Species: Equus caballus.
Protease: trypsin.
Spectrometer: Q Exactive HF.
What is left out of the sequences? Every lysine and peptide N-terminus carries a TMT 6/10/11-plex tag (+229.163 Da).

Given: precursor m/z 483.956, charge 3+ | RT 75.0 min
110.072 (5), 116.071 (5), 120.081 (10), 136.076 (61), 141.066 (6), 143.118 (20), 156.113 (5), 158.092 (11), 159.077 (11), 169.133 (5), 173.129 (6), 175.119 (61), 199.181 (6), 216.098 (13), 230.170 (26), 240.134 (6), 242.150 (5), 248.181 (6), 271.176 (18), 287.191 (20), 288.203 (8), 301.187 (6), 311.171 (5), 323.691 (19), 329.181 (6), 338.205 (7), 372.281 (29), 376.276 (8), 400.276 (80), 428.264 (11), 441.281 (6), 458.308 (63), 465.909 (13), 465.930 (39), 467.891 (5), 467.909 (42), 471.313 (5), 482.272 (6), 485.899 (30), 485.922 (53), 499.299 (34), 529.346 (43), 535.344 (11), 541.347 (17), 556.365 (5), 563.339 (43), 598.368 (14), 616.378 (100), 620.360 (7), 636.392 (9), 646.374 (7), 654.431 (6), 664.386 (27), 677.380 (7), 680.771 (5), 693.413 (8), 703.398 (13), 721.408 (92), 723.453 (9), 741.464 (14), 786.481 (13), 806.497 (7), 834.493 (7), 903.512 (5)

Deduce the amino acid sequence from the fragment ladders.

Converting the precursor at m/z 483.956 (3+) to neutral mass gives 1448.846 Da.

y series from the C-terminal end, starting value H2O + H+ (19.018):
y1 175.119: +156.101 = R
y2 288.203: +113.084 = L/I
y4 458.308: +170.105 = a gap, perhaps A + V, or G + L/I
y5 529.346: +71.038 = A
y6 616.378: +87.032 = S
y8 786.481: +170.103 = a gap, perhaps A + V, or G + L/I
Step from the final y ion to the whole peptide (MH+): 663.37 = unidentified residues

b-ion ladder, read starting at the N-terminus, from a single proton (1.007):
b1 287.191: +286.184 = G with the terminal +229.16
b2 400.276: +113.085 = L/I
b3 563.339: +163.063 = Y
b4 664.386: +101.047 = T
b5 721.408: +57.022 = G
b6 834.493: +113.085 = L/I

Together the steps give GLYTGLSA[170.105 Da]LR, with each open stretch written as its mass. Each L may be isoleucine.

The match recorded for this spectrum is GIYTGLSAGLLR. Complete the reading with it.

- GL: calculated 170.106, observed 170.105
Whole peptide: calculated 1448.855 Da, measured 1448.846.

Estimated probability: 99%
Annotation: imm. Y (136.076) | int(TG-H2O) (141.066) | y1-NH3 (158.092) | int(TG) (159.077) | y1 (175.119) | int(SAG) (216.098) | cleaved tag (230.170) | int(AGL) (242.150) | y2-NH3 (271.176) | b1 (287.191) | y2 (288.203) | int(GLSA) (329.181) | a2 (372.281) | b2 (400.276) | y4-NH3 (441.281) | y4 (458.308) | y5 (529.346) | a3 (535.344) | b3 (563.339) | y6-H2O (598.368) | y6 (616.378) | a4 (636.392) | b4-H2O (646.374) | b4 (664.386) | a5 (693.413) | b5-H2O (703.398) | b5 (721.408) | y8 (786.481) | a6 (806.497) | b6 (834.493) | b7-H2O (903.512)